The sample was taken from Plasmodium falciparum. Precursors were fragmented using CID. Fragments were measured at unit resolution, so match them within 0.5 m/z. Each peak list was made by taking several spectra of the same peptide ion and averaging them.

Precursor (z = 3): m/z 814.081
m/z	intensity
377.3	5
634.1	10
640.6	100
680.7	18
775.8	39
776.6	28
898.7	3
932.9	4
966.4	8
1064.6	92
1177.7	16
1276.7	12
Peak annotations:
mz,ion
966.4,y8
377.3,b3
680.7,b11-H2O²⁺
640.6,b11-H3PO4²⁺ or b17-H3PO4³⁺
Candidate: NVYKS(+79.97)KDHLVIPSNDLINYK (confidence 50%) or NVYKSKDHLVIPS(+79.97)NDLINYK (confidence 5%)